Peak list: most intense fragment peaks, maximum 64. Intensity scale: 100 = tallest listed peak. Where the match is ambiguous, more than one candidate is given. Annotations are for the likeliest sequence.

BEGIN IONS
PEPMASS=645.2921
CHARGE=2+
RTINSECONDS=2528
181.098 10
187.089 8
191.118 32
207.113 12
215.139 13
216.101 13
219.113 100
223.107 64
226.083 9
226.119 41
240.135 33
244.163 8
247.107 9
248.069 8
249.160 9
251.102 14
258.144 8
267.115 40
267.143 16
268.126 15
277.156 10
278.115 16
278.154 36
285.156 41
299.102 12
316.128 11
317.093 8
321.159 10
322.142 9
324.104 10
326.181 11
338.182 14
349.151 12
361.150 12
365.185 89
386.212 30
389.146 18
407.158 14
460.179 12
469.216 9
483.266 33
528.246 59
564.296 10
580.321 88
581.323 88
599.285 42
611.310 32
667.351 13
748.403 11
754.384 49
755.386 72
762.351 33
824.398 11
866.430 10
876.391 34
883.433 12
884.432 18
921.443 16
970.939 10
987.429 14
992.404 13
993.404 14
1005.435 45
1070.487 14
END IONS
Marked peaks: y_2 +MK 278.154; y_3 +S 365.185; y_5 +AY 599.285; y_7 +NY 876.391; y_8 +E 1005.435; b_3 +NGL 285.156; b_5 +EN 528.246; y_8-18 987.429; b_3-18 267.143; b_3-17 268.126; int. AYS 322.142; int. NYA 349.151; int. ENY-18 389.146; int. ENY 407.158
Likeliest peptide: NGLENYAYSMK
Confidence: 90%
Elemental formula: C56H84N14O19S
Calculated mass: 1288.5758 Da
Bond coverage: 6 of 10
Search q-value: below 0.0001
Precursor neutral mass: 1288.570 Da
Residues whose order the peaks leave open: N1-L3, A7-Y8, M10-K11
Probably co-isolated: AFWESSPPPGGR, 2+, precursor 644.31. Ions: b_2 219.113; y_4 386.212; y_5 483.266; y_6 580.321; y_7 667.351; y_8 754.384; y_9 883.433

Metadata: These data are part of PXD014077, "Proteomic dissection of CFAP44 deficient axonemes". The biological material was derived from Leishmania mexicana MHOM/GT/2001/U1103. Recorded for this sample: strain: MHOM/GT/2001/U1103 Cas9 T7; material: flagellar skeletons (axonemes) of promastigotes; genotype: parental (Cas9 T7); extract: detergent- and salt-insoluble flagellar skeleton fraction. Proteolysis: trypsin. The fragmentation method was HCD, and the measurements were made on Q Exactive.